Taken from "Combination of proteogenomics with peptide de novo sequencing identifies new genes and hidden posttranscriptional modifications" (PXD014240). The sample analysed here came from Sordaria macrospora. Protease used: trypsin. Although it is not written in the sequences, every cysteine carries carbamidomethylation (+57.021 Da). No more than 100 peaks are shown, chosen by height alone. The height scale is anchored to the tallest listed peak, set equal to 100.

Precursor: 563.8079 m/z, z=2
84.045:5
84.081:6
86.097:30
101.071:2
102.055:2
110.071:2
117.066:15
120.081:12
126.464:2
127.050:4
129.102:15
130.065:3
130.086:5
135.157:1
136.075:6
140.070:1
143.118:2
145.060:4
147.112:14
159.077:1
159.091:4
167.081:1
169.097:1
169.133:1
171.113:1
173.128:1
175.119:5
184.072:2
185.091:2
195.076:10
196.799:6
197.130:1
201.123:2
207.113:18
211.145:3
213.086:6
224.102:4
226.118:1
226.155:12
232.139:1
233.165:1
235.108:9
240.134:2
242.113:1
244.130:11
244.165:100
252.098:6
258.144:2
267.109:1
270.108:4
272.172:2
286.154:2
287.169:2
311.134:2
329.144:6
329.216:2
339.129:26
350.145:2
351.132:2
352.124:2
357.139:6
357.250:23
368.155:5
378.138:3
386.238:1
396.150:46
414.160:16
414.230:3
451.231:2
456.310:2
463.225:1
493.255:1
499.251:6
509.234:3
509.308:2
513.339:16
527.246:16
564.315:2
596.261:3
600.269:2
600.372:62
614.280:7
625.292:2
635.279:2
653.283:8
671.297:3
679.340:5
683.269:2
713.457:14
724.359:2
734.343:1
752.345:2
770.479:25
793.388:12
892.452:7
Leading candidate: [-17.0265]-QTGSGLSGVLPK
Reliability: very high
Molecular formula: C49H83N13O17 | Error: -1.5 ppm | Intensity explained: 78% | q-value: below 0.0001 | From protein: Uncharacterized protein (SMACR_04724, A0A8S8ZL00) | Precursor neutral mass: 1125.601 Da | Residues the ladder does not order: Q1-T2
Matched peaks:
y1: 147.112
y2: 244.165
y3: 357.250
y4: 456.310
y5: 513.339
y6: 600.372
y7: 713.457
y8: 770.479
b2: 213.086
b3: 270.108
b4: 357.139
b5: 414.160
b6: 527.246
b7: 614.280
b8: 671.297
y1-18: 129.102
y1-17: 130.086
y2-18: 226.155
b2-18: 195.076
b3-18: 252.098
b4-18: 339.129
b5-18: 396.150
b6-18: 509.234
b7-18: 596.261
b8-18: 653.283
b9-18: 752.345
a1: 84.045
a2: 185.091
a3: 242.113
a4: 329.144
a6: 499.251
int(GS-28): 117.066
int(GS-18): 127.050
int(GL-28): 143.118
int(GS): 145.060
int(TG): 159.077
int(GL): 171.113
int(LS-28): 173.128
int(LS): 201.123
int(LP): 211.145
int(SGV-18): 226.118
int(SGL-18): 240.134
int(SGV): 244.130
int(SGL): 258.144
imm K-17: 84.081
imm L/I: 86.097
imm Q: 101.071